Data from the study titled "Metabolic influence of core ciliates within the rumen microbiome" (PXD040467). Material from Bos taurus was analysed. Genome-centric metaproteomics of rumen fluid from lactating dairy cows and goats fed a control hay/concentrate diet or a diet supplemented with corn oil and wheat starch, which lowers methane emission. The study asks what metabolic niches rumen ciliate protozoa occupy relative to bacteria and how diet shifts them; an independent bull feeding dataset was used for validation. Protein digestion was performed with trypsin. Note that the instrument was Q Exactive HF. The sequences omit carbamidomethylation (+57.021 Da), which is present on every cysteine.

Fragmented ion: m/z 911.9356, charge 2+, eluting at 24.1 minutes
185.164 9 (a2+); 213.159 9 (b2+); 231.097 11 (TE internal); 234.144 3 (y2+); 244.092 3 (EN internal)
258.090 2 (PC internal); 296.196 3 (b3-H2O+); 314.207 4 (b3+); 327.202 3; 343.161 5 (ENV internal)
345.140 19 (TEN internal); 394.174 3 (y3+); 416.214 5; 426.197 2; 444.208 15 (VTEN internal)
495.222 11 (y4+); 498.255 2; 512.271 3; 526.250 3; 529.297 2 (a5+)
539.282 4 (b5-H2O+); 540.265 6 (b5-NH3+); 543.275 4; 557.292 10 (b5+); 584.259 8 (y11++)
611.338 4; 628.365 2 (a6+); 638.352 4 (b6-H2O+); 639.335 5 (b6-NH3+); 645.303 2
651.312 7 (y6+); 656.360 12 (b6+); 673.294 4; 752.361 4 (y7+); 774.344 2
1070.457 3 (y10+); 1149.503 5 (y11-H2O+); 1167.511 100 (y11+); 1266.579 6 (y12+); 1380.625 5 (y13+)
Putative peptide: IVTENVPCGTTGVTCSK
Confidence in the match: secure
Alternatives: nothing close
Formula: C74H127N21O28S2
Calculated mass: 1821.8601 Da
Precursor mass error: -1.9 ppm
Share of listed intensity explained: 89%
Backbone bonds with an ion: 11 of 16
Source protein: Mucin-5B (MUC5B, F2FB42)
Protein positions: 760-776
Protein's organism: Bos taurus
Measured neutral mass: 1821.857 Da